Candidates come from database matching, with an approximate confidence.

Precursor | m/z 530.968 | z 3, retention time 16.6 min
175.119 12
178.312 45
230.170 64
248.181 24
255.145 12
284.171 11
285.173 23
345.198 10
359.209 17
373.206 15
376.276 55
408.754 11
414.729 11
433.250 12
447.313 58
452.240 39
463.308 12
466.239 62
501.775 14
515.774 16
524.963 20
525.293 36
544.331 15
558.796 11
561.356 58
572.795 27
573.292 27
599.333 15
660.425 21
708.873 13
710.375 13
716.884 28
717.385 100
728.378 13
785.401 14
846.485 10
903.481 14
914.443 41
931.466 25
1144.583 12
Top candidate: [+229.1629]-TREEGEVNAK[+229.1629]
Confidence: confident, 99%
Mods: a TMT 6/10/11-plex tag on the N-terminus and a TMT 6/10/11-plex tag on K10
Chemical formula: C61[13C]8H117N17[15N]2O23
Matched intensity: 58%
Source protein: Translation initiation factor IF-2, chloroplastic (At1g17220, Q9SHI1)
Protein's organism: Arabidopsis thaliana
Observed mass: 1589.882 Da
Order not fixed by the main ion series: T1-E4, G5-E6
Fragment annotation:
- 376.276: y(1)
- 447.313: y(2)
- 561.356: y(3)
- 660.425: y(4)
- 846.485: y(6)
- 373.206: b(4)^2
- 931.466: b(6)
- 466.239: b(6)^2
- 515.774: b(7)^2
- 1144.583: b(8)
- 572.795: b(8)^2
- 544.331: y(3)-NH3
- 599.333: b(3)-NH3
- 728.378: b(4)-NH3
- 785.401: b(5)-NH3
- 914.443: b(6)-NH3
- 524.963: parent-H2O^3
- 525.293: parent-NH3^3
- 230.170: cleaved tag
- 573.292: b(8)^2 iso1

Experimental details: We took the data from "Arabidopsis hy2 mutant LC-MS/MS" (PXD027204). Material from Arabidopsis thaliana was analysed. Conditions of this sample: strain: Col-4; material: seedlings; genotype: wild type; medium: half-strength Murashige and Skoog, 1% sucrose, agar; fraction: 5. Digest: trypsin. Setup: Orbitrap Fusion Lumos, HCD.